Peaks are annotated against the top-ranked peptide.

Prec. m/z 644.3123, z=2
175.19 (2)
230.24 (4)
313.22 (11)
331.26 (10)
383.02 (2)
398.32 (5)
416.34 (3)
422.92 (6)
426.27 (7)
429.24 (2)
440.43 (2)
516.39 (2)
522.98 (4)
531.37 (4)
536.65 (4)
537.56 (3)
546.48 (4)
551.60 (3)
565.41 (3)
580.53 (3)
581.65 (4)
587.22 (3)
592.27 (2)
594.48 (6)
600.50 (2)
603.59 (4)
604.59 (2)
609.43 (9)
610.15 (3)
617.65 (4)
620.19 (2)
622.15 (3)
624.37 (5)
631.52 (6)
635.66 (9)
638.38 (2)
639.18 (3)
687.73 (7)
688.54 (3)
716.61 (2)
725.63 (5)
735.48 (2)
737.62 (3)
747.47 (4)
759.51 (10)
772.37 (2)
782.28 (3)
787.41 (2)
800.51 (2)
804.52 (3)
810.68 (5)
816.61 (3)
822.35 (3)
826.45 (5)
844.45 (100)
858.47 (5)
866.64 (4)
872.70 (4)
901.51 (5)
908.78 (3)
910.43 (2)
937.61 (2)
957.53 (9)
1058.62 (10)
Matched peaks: 175.19 [y1] | 230.24 [b2] | 313.22 [b3-H2O] | 331.26 [b3] | 398.32 [y3-H2O] | 426.27 [b4-H2O] | 531.37 [y4] | 624.37 [b6-H2O] | 635.66 [p-H2O(2+)] | 747.47 [y6] | 826.45 [y7-H2O] | 844.45 [y7] | 957.53 [y8] | 1058.62 [y9]
Peptide: [Carbamidomethyl]-GDTLPTDDIQR [75%] / GD[Carbamidomethyl]TLPTDDIQR [10%]
Precursor neutral mass: 1286.610 Da

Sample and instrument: Sample details: run type: fraction series; organism: Candidatus Nanohaloarchaeum antarcticus with Halorubrum lacusprofundi (enrichment co-culture); material: cells (whole cell protein extract); extract: SDS-PAGE gel slice, in-gel trypsin digest; fraction: gel slice below 52 kDa. For digestion, trypsin was used. Tandem mass spectra were obtained on Orbitrap Fusion Lumos. Low-resolution MS/MS; allow 0.5 m/z on fragment masses.